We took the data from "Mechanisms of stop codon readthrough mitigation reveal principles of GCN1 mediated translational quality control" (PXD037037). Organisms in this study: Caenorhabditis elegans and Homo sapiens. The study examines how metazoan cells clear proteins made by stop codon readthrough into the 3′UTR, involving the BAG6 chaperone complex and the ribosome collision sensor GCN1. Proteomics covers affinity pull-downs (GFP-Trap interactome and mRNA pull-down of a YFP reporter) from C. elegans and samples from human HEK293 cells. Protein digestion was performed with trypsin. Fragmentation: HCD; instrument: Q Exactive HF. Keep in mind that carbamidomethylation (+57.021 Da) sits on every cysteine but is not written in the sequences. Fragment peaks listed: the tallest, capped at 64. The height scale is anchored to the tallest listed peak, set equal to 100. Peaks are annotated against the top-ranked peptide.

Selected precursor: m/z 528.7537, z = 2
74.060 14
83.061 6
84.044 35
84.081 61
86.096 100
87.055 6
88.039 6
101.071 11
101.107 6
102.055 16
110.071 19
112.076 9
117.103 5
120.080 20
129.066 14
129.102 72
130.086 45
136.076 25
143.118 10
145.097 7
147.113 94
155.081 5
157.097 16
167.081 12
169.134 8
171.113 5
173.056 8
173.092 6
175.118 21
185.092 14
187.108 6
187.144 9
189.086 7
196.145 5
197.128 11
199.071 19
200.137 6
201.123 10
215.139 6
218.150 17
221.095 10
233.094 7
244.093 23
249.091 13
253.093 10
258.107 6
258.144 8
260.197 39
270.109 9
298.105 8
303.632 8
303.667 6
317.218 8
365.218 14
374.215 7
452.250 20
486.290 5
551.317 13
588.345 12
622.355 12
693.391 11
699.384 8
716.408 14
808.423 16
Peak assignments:
mz,ion
147.113,y1 +K
218.150,y2 +A
365.218,y3 +F
452.250,y4 +S
551.317,y5 +V
622.355,y6 +A
693.391,y7 +A
808.423,y8 +D
249.091,b2 +M[+15.9949]T
129.102,y1-H2O
130.086,y1-NH3
200.137,y2-H2O
201.123,y2-NH3
185.092,b2-CH4SO
221.095,a2
258.107,internal-DAA
258.144,internal-AVS
74.060,immonium T
84.081,immonium K-NH3
88.039,immonium D
101.107,immonium K
120.080,immonium F
ID: M[+15.9949]TDAAVSFAK (firm, 99%)
Chemical formula: C45H73N11O16S
Precursor error: -2.7 ppm
Bonds covered: 8 of 9
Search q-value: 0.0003
Order not shown by the fragments: M1-T2